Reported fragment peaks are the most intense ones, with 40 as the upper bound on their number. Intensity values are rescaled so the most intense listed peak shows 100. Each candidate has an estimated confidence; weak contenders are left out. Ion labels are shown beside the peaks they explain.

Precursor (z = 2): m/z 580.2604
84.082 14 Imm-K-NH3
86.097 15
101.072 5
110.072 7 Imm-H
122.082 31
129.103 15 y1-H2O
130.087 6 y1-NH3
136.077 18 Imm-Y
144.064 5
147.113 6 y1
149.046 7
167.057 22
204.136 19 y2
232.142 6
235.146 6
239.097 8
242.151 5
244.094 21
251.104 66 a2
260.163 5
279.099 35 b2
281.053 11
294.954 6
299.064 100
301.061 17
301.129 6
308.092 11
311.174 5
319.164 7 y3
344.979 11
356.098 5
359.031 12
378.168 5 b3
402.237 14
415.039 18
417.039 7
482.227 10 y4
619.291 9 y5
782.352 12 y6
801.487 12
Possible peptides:
1. DYVYHYN(deam)GK (very high, 99%)
Formula: C54H70N12O17; Mass error: +6.9 ppm; Explained intensity: 38%; Backbone bonds with an ion: 7 of 8; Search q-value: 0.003; Observed mass: 1158.506 Da

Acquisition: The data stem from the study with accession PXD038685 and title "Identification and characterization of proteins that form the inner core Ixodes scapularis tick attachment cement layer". Species listed for the study: Ixodes scapularis and Oryctolagus cuniculus. The study identifies proteins forming the inner core layer of Ixodes scapularis attachment cement, aiming to find targets whose disruption would prevent tick feeding. Cement was isolated by laser-capture microdissection from cryosections of rabbit skin biopsies at sites where adult female ticks had been attached for 6 h or 24 h, and proteins were identified by LC-MS/MS, with unfed tick mouthparts used for comparison. Conditions of this sample: extract: urea protein extract, trypsin digest. Digestion enzyme: trypsin. For these measurements the instrument was Q Exactive HF.